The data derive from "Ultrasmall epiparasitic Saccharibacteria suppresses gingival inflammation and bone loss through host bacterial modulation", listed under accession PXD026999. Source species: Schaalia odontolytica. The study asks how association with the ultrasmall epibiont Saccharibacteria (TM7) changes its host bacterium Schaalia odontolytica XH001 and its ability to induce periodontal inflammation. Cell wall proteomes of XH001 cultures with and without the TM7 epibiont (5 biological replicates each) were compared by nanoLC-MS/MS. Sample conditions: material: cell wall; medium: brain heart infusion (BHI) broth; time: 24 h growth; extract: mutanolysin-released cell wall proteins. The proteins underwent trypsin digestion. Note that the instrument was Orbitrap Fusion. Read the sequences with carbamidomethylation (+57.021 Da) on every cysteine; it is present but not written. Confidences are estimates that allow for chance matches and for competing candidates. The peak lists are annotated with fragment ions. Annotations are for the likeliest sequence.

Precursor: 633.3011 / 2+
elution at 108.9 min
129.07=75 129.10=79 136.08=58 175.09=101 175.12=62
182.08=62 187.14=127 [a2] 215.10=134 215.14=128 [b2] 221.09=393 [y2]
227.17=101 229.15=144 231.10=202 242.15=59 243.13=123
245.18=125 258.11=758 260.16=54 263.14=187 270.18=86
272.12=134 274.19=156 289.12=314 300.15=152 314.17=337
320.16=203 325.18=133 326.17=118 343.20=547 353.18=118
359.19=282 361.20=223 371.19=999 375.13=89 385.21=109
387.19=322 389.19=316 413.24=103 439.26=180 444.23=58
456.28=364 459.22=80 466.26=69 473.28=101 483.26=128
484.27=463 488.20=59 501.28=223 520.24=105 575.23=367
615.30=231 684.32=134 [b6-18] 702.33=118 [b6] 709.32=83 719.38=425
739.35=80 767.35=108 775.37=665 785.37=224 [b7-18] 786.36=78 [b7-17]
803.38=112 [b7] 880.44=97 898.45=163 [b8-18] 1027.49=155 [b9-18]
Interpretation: TLTQEETLEMA
Confidence: 75%
Other candidates: other - 25%